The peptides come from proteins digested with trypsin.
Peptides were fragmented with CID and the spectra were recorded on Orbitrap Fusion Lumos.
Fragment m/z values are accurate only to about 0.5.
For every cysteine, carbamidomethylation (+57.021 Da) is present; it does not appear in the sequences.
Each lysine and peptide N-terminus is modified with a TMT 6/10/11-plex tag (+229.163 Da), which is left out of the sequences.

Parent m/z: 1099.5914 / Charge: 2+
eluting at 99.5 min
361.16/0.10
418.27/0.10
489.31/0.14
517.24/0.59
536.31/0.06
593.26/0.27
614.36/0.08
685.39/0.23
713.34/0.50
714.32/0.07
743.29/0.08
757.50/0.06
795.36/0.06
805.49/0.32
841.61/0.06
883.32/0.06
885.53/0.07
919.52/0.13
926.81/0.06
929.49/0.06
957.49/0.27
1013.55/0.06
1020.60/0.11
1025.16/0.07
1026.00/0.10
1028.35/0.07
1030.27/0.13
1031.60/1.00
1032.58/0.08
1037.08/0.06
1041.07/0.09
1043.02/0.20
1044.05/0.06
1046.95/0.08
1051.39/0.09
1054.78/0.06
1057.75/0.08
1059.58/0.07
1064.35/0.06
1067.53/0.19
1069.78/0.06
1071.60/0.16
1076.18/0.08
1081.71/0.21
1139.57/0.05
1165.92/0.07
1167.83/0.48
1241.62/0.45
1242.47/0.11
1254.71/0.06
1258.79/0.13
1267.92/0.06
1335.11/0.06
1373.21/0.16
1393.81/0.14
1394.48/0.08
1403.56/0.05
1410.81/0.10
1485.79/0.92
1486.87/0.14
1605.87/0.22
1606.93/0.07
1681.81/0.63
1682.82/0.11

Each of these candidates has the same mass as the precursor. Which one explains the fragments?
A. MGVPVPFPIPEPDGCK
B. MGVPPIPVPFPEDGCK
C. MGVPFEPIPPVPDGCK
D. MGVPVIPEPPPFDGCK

The answer is A. Tally of matched b and y ions: 20 for A, 12 for B, 12 for C and 13 for D.

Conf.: 0.99
Fragment annotation: 361.16 b1; 418.27 b2; 489.31 a3; 517.24 b3; 536.31 y2; 593.26 y3; 614.36 b4; 685.39 a5; 713.34 b5; 714.32 b5 iso1; 743.29 y11^2; 805.49 y5; 841.61 y13^2; 919.52 y15^2; 929.49 a7; 957.49 b7; 1013.55 y7-H2O; 1031.60 y7; 1032.58 y7 iso1; 1054.78 b8; 1167.83 b9; 1241.62 y9; 1242.47 y9 iso1; 1393.81 b11; 1485.79 y11; 1486.87 y11 iso1; 1605.87 b13; 1606.93 b13 iso1; 1681.81 y13; 1682.82 y13 iso1